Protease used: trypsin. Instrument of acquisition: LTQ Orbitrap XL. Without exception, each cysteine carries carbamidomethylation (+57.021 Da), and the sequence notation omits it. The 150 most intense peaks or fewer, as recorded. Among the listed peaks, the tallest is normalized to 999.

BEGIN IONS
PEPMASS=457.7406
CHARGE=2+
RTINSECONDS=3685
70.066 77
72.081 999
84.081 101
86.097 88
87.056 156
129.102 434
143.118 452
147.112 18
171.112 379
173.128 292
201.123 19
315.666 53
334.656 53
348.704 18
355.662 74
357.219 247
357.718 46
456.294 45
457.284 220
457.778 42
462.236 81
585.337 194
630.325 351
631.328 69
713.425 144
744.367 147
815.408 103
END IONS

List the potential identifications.
VANPAWEK
Probability correct: 99%

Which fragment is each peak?
immonium P = 70.066, immonium V = 72.081, immonium K-NH3 = 84.081, immonium N = 87.056, y1-H2O = 129.102, a2 = 143.118, y1 = 147.112, b2 = 171.112, y5^2 = 315.666, y3 = 462.236, y5 = 630.325, y5 isotope = 631.328, y6 = 744.367, y7 = 815.408

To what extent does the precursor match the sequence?
+1.0 ppm, based on a calculated m/z of 457.7402.

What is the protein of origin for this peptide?
Ribosomal RNA small subunit methyltransferase H (rsmH, Q88N84), residues 193 to 200.

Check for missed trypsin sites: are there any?
None present.

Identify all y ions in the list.
y1, y3, y5, y6 and y7.